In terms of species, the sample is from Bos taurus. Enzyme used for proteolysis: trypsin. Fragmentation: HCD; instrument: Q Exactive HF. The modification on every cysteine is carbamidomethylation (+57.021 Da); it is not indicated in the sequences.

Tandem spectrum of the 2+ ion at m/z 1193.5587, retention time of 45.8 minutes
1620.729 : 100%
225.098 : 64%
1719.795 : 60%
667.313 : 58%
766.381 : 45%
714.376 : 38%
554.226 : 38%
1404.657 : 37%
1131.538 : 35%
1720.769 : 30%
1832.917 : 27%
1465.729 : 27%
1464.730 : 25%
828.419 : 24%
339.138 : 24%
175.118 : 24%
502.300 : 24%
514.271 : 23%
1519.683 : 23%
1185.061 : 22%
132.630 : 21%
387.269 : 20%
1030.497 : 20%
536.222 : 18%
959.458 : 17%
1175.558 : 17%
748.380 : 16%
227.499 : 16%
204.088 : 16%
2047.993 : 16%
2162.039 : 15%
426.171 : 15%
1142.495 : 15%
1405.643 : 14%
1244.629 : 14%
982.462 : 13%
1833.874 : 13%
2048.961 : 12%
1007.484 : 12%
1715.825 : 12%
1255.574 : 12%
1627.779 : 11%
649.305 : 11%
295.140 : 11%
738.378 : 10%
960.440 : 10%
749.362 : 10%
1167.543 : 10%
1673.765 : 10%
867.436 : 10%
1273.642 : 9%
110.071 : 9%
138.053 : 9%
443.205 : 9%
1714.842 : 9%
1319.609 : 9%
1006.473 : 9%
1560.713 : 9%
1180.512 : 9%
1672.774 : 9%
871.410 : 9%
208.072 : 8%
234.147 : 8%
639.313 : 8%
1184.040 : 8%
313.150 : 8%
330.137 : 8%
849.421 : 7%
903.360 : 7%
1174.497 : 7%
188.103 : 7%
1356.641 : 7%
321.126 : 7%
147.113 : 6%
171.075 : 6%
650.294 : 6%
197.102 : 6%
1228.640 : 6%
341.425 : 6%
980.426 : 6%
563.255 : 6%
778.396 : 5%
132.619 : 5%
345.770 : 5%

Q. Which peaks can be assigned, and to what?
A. imm(H) (110.071) | y(1) (175.118) | a(2) (197.102) | b(2) (225.098) | b(3)-18 (321.126) | internal NSQ (330.137) | b(3) (339.138) | y(3) (387.269) | b(4) (426.171) | y(4) (502.300) | b(5)-18 (536.222) | b(5) (554.226) | b(6)-18 (649.305) | b(6)-17 (650.294) | b(6) (667.313) | y(6) (714.376) | b(7)-18 (748.380) | b(7)-17 (749.362) | b(7) (766.381) | y(7) (828.419) | b(8)-18 (849.421) | b(8) (867.436) | y(8) (959.458) | b(9) (982.462) | y(9) (1030.497) | y(10) (1131.538) | b(10) (1142.495) | precursor-17^2 (1185.061) | y(11) (1244.629) | b(11) (1255.574) | b(12) (1356.641) | y(12) (1404.657) | y(13) (1519.683) | y(14) (1620.729) | y(15) (1719.795) | y(18) (2047.993) | y(19) (2162.039)

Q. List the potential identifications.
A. SHNSQLVTDCITAMNPDDVLR (prob. 99%)

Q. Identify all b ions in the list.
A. b2, b3, b4, b5, b6, b7, b8, b9, b10, b11 and b12.

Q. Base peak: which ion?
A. Peak m/z 1620.729 -> y(14): the last 14 residues (TDCITAMNPDDVLR), charge 1+.

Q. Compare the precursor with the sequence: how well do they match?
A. Error in ppm: -1.0 (calculated m/z 1193.5599).